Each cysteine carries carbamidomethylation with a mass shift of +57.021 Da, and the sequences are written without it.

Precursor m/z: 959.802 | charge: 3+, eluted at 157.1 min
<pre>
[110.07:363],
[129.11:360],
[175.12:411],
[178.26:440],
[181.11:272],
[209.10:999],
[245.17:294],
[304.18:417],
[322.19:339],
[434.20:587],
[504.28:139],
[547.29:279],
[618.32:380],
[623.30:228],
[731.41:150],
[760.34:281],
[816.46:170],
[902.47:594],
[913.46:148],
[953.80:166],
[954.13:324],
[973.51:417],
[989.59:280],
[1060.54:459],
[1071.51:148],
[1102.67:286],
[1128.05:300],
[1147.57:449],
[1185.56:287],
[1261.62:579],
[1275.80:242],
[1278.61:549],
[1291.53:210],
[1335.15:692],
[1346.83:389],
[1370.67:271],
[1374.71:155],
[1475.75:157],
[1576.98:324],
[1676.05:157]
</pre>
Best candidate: HALWDLNSDSGAITLNSSAGNLAIGSDR, carrying a sodium ion in place of a proton (+21.982 Da) at an undetermined site
How sure: probable
Source protein: Hypothetical conserved protein (RHE_PA00136, Q2K2M2)
Location: 39-66
Species: Rhizobium etli
Neutral mass: 2876.384 Da
Interpreted peaks: 209.10 [b2] | 1335.15 [y26^2] | 902.47 [y9] | 434.20 [y4] | 1261.62 [y13] | 1278.61 [y25^2] | 1060.54 [y11] | 1147.57 [y12] | 973.51 [y10] | 304.18 [b3-H2O] | 175.12 [y1] | 618.32 [y6] | 110.07 [imm(H)] | 322.19 [b3] | 954.13 [precursor-NH3^3] | 1128.05 [y23^2] | 1185.56 [y24^2] | 547.29 [y5] | 181.11 [a2] | 1370.67 [y27^2] | 623.30 [b5] | 953.80 [precursor-H2O^3] | 1475.75 [y15] | 1374.71 [y14] | 731.41 [y7] | 1071.51 [y22^2]

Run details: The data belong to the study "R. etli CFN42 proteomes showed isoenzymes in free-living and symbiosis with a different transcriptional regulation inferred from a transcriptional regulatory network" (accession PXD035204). Sample source (organism): Rhizobium etli CFN 42. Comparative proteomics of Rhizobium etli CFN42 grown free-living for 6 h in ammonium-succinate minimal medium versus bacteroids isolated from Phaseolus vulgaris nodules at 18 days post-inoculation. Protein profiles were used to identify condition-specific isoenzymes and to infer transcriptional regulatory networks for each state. Conditions of this sample: strain: CFN42; material: bacteroids from root nodules; setting: symbiosis with Phaseolus vulgaris; time: 18 days post-inoculation. Peptides were produced with trypsin as the protease. Which instrument and fragmentation? LTQ and HCD.